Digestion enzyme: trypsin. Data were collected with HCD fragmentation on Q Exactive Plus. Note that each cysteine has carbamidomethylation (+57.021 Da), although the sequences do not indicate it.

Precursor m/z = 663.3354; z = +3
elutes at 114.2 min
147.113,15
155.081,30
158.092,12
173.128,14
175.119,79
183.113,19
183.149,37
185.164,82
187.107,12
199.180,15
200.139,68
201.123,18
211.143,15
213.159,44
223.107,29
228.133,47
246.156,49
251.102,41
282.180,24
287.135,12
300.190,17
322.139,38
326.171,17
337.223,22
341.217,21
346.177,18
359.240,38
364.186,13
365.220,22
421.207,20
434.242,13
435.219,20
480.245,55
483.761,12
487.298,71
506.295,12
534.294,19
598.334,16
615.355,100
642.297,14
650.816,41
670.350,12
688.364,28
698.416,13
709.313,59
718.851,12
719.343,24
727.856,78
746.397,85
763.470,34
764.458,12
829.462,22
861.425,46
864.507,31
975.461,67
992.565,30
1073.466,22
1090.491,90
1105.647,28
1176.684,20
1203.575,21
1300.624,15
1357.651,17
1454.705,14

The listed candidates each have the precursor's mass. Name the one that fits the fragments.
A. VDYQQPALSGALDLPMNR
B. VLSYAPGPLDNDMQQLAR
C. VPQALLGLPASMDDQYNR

Answer B: VLSYAPGPLDNDMQQLAR.

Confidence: 99%
Fragment annotation: int. PG at 155.081, y1-NH3 at 158.092, int. LS-CO at 173.128, y1 at 175.119, int. LS-H2O at 183.113, int. PL-CO at 183.149, a2 at 185.164, int. LS at 201.123, int. PL at 211.143, b2 at 213.159, int. SY-CO at 223.107, y2 at 246.156, int. SY at 251.102, b3-H2O at 282.180, b3 at 300.190, int. SYA at 322.139, int. PLD at 326.171, int. LSY-H2O at 346.177, y3 at 359.240, int. LSY at 364.186, int. PGPL at 365.220, int. PGPLD at 480.245, y4 at 487.298, a5 at 506.295, b5 at 534.294, y5-NH3 at 598.334, y5 at 615.355, y11++ at 650.816, b7-H2O at 670.350, b7 at 688.364, y13-H2O++ at 718.851, y13-NH3++ at 719.343, y13++ at 727.856, y6 at 746.397, y7 at 861.425, y8 at 975.461, y9-NH3 at 1073.466, y9 at 1090.491, y10 at 1203.575, y11 at 1300.624, y12 at 1357.651, y13 at 1454.705